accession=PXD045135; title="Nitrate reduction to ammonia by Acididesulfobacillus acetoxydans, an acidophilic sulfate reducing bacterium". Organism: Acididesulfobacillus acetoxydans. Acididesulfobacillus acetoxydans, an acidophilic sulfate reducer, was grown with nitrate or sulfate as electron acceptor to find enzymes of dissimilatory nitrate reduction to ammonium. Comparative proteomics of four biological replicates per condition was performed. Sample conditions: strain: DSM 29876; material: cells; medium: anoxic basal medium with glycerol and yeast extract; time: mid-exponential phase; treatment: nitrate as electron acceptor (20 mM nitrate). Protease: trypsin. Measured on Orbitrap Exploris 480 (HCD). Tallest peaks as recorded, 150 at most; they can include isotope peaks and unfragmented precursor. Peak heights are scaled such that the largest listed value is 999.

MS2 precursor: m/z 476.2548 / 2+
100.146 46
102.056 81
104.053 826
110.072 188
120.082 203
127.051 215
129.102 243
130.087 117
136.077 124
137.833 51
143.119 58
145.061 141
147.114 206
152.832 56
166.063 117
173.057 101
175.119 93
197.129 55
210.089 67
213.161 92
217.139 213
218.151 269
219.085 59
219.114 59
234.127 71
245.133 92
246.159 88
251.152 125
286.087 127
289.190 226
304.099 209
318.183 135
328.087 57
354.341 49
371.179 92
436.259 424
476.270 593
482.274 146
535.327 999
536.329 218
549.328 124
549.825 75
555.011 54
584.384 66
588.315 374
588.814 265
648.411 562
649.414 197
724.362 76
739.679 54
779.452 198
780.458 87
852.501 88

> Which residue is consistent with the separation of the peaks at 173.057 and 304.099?
The gap is 131.042, which matches methionine (M), residue mass 131.040.

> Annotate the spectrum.
535.33 is y5, 104.05 is immonium M, 648.41 is y6, 436.26 is y4, 218.15 is y2, 129.10 is y1-H2O, 289.19 is y3, 536.33 is y5+i, 217.14 is internal-MI-CO, 304.10 is b3, 147.11 is y1, 120.08 is immonium F, 779.45 is y7, 649.41 is y6+i, 145.06 is a2, 318.18 is internal-VFA, 286.09 is b3-H2O, 130.09 is y1-NH3, 173.06 is b2, 213.16 is internal-IV, 245.13 is internal-MI, 780.46 is y7+i, 219.11 is internal-FA

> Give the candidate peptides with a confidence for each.
GDMIVFAAK (confident)

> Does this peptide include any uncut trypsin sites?
Count: 0.

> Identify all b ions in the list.
b2 and b3.